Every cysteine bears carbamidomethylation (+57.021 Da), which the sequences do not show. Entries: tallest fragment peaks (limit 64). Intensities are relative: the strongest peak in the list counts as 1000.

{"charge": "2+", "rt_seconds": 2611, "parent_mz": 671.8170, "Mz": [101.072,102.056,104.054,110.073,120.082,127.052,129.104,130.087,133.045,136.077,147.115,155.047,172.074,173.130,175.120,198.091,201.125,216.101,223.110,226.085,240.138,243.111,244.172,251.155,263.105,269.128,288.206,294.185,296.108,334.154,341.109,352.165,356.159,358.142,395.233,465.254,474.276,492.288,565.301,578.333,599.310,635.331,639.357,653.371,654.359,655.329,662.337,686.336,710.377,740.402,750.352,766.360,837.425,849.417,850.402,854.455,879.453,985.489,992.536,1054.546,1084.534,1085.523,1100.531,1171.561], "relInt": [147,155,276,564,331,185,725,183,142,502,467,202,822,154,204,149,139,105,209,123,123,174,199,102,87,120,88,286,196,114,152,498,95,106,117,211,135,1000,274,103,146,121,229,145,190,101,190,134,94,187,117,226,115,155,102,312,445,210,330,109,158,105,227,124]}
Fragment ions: M immonium (104.054), F immonium (120.082), y1-H2O (129.104), y1-NH3 (130.087), y1 (147.115), b2-NH3 (155.047), b2 (172.074), b3-NH3 (226.085), b3 (243.111), y2 (294.185), b4-NH3 (341.109), b4 (358.142), y3 (395.233), y4-H2O (474.276), y4 (492.288), y5 (639.357), y6 (740.402), y7-NH3 (837.425), y7 (854.455), y8 (985.489), y9 (1100.531), y10 (1171.561)
Top hit: GNADMNTFPTFK [confident, 99%]
Mass error: +12.7 ppm | Bond coverage: 10 of 11 | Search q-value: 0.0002 | Protein's organism: Homo sapiens | Precursor neutral mass: 1341.619 Da | Peptide ends: one end was not made by the enzyme

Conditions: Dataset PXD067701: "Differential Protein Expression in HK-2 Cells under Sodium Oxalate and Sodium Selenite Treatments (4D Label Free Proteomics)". The sample was obtained from Homo sapiens. Sample details: strain: HK-2; material: cells. Digest: trypsin. Instrument: Q Exactive (fragmentation by HCD).